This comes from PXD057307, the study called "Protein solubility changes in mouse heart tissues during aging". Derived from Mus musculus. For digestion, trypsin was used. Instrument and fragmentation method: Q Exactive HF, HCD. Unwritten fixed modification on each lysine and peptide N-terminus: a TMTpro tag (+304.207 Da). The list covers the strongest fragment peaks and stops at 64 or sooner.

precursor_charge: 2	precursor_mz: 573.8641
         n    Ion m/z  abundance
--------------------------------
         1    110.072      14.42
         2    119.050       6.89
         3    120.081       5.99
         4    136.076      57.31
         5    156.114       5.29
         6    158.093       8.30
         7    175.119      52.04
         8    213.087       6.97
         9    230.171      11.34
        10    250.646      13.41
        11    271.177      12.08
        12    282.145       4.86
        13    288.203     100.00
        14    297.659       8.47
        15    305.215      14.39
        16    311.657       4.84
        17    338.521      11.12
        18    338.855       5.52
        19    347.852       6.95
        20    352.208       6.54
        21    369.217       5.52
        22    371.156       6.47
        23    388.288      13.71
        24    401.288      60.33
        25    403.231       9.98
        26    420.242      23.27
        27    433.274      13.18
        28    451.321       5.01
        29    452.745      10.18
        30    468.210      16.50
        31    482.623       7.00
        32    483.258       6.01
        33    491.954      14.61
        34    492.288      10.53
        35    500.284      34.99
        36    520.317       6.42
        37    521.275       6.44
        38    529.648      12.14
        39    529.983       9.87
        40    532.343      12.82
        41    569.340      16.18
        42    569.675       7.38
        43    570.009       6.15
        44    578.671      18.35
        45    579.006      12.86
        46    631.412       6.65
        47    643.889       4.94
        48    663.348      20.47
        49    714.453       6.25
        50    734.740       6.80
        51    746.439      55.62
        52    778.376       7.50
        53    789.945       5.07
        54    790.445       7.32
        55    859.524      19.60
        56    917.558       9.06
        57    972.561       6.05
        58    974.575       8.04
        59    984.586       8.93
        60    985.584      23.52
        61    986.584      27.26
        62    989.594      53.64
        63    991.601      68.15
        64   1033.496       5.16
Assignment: QVVDLIR
ID confidence: 50%
Runners-up: QVVDLLR (50%)
The I/L forms fit the peaks equally well.
Neutral mass: 1145.714 Da
Labelled peaks (best match): 158.093 [y1-NH3], 175.119 [y1], 271.177 [y2-NH3], 288.203 [y2], 305.215 [whole tag], 401.288 [y3], 433.274 [b1], 532.343 [b2], 631.412 [b3], 714.453 [y6], 746.439 [b4], 859.524 [b5]